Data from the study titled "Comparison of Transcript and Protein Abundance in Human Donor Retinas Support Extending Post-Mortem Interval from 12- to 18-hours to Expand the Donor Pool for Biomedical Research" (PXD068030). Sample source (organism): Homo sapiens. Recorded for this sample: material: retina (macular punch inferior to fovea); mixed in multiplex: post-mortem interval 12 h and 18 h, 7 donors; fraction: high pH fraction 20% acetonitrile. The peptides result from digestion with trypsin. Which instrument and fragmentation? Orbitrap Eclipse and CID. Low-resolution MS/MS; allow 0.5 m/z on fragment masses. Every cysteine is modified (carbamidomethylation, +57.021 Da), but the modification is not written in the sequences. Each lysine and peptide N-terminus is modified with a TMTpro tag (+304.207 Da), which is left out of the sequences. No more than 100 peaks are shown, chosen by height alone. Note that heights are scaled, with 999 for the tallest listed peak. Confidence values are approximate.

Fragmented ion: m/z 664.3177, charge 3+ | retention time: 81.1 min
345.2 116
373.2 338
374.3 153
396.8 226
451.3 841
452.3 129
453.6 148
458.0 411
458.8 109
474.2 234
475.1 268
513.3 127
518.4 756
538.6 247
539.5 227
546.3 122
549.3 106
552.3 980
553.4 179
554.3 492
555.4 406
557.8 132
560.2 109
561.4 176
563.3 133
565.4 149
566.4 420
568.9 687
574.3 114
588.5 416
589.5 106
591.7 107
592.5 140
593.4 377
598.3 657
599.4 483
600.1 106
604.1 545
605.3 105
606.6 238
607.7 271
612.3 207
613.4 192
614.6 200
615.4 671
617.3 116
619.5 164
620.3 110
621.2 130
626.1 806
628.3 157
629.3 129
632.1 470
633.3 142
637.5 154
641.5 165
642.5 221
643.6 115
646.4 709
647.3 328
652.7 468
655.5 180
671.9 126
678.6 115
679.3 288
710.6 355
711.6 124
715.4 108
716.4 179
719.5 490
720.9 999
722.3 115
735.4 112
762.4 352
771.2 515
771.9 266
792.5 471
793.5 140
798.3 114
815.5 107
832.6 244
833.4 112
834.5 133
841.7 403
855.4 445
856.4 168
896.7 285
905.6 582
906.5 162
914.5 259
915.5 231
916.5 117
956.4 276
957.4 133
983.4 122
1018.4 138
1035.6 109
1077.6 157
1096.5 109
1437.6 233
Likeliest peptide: TCLLNETGDEPFQY
Chance of being right: 90%
Modified residues: only the fixed ones; Calculated mass: 1989.9314 Da; Mass error: -0.1 ppm; Bond coverage: 9 of 13; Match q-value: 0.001; Species: Homo sapiens; Precursor neutral mass: 1989.931 Da; Cleavage: one end was not made by the enzyme; Residues the ladder does not order: T1-C2, N5-E6, D9-E10, P11-F12
Peak labels: y4 at 554.3, b2 at 566.4, b7++ at 568.9, b8-H2O++ at 588.5, b3 at 679.3, b10-H2O++ at 710.6, b10++ at 719.5, b4 at 792.5, b4 M+1 at 793.5, y6 at 798.3, b12++ at 841.7, y7 at 855.4, y7 M+1 at 856.4, b13++ at 905.6, y8 at 956.4, y8 M+1 at 957.4, b6 at 1035.6, b10 at 1437.6